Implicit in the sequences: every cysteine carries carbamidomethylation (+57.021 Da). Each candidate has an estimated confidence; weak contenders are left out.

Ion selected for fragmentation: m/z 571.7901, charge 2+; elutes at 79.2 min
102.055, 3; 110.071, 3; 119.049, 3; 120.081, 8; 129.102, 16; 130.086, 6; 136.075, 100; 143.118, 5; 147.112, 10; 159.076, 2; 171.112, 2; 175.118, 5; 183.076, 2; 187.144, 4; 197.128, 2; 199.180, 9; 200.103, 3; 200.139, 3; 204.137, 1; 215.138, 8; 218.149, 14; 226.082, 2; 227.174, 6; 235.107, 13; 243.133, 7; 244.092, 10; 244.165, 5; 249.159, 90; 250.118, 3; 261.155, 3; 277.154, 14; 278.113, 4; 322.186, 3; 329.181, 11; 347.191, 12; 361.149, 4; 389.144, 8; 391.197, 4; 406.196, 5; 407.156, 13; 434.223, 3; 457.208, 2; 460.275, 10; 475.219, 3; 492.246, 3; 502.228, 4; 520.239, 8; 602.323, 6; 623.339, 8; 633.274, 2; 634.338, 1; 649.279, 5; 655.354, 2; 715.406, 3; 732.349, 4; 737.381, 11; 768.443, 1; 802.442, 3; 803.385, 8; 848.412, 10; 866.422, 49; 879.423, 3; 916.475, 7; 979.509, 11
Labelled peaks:
y1 +K 147.112
y2 +A 218.149
y3 +E 347.191
y4 +L 460.275
y5 +Y 623.339
y6 +N 737.381
y7 +E 866.422
y8 +I 979.509
b2 +YI 277.154
b3 +E 406.196
b4 +N 520.239
y1-H2O 129.102
y1-NH3 130.086
y2-H2O 200.139
y3-H2O 329.181
y7-H2O 848.412
b4-H2O 502.228
a2 249.159
a4 492.246
internal-IE-CO 215.138
internal-EN-H2O 226.082
internal-IE 243.133
internal-EN 244.092
internal-NY-CO 250.118
internal-NY 278.113
internal-ENY-H2O 389.144
internal-NYL 391.197
internal-ENY 407.156
E immonium 102.055
Y immonium 136.075
Interpretation: YIENYLEAK
Probability correct: 0.99
Modified residues: none
Calculated monoisotopic mass: 1141.5655 Da
Error: +0.1 ppm
Bond coverage: 8 of 8
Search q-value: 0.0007

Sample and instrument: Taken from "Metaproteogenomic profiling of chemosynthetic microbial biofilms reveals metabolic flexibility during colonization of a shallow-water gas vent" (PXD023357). Experimental condition: organism: microbial mat metagenome (Epsilon- and Gammaproteobacteria); material: filamentous microbial biofilm; setting: shallow-water marine gas vent, about 3 m depth; extract: total protein, Laemmli buffer and urea, in-gel trypsin digest; method: label-free nanoLC-MS/MS, C18, Q Exactive HF, data-dependent acquisition. Protein cleavage by trypsin.